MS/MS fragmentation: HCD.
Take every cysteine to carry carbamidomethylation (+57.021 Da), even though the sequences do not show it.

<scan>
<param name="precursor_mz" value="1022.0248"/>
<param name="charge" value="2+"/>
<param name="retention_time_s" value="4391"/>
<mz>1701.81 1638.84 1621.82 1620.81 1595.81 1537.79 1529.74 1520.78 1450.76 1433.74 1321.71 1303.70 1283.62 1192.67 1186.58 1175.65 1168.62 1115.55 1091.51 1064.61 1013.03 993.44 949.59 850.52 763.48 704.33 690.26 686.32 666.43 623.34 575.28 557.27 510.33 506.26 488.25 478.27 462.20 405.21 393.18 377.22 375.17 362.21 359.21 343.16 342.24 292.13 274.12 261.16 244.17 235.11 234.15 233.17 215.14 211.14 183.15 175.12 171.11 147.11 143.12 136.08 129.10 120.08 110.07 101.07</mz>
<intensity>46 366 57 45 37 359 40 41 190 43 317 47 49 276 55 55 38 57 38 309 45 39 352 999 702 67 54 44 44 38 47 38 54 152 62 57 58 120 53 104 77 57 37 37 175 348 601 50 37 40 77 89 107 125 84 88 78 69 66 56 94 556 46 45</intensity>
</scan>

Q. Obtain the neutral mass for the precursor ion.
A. 2042.035 Da = 2 × (m/z − 1.00728).

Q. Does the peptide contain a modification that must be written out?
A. Nope.

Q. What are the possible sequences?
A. GSFITSEEQDVSPRPAPLL
Conf.: confident
Alternative assignments: none

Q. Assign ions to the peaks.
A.
immonium Q: 101.07
immonium F: 120.08
internal PL-CO: 183.15
internal PL: 211.14
internal IT: 215.14
internal FI-CO: 233.17
internal SF: 235.11
internal FI: 261.16
b3-H2O: 274.12
b3: 292.13
y3: 342.24
internal QDV: 343.16
internal FIT: 362.21
a4: 377.22
b4: 405.21
a5: 478.27
b5-H2O: 488.25
b5: 506.26
y5: 510.33
b6-H2O: 575.28
y6: 666.43
b7-H2O: 704.33
y7: 763.48
y8: 850.52
y9: 949.59
y10: 1064.61
y11-NH3: 1175.65
y11: 1192.67
y12-H2O: 1303.70
y12: 1321.71
y13-NH3: 1433.74
y13: 1450.76
y14: 1537.79
y15-NH3: 1621.82
y15: 1638.84
b16: 1701.81

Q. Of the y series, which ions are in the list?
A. y3, y5, y6, y7, y8, y9, y10, y11, y12, y13, y14 and y15.